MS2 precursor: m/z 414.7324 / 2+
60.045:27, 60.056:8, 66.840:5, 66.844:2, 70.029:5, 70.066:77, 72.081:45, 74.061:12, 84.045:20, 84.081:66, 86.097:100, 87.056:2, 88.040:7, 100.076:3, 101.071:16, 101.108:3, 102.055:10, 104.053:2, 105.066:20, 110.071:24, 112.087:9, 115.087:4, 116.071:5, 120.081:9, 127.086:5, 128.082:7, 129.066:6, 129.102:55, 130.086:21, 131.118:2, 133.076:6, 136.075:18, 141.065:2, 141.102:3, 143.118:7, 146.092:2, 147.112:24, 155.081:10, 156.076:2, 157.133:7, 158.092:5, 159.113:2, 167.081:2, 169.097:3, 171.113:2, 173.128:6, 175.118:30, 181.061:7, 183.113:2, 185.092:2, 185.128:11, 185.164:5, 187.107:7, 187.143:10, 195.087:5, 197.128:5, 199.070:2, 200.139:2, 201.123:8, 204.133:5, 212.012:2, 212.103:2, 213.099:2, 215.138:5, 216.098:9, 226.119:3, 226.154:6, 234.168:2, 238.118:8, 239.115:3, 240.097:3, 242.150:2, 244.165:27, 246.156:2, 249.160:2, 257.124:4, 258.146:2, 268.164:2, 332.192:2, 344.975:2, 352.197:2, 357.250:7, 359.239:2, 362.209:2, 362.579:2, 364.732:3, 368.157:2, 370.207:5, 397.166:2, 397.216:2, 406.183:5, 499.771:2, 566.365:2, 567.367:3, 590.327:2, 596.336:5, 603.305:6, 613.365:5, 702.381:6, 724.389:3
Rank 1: SQQQLPK [more likely than not]
Measured neutral mass: 827.450 Da
Identified fragments: 86.097 -> immonium L/I, 70.066 -> immonium P, 84.081 -> immonium K-17, 129.102 -> y1-18, 244.165 -> y2, 60.045 -> a1, 147.112 -> y1, 130.086 -> y1-17, 84.045 -> immonium Q-17, 101.071 -> immonium Q, 216.098 -> b2, 357.250 -> y3, 226.154 -> y2-18, 613.365 -> y5, 596.336 -> y5-17, 370.207 -> int(QQL), 101.108 -> immonium K, 199.070 -> b2-17

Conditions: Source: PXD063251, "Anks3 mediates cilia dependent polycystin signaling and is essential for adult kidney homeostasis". The origin of the sample is Mus musculus. Digestion of the proteins employed trypsin. Instrument: Q Exactive Plus.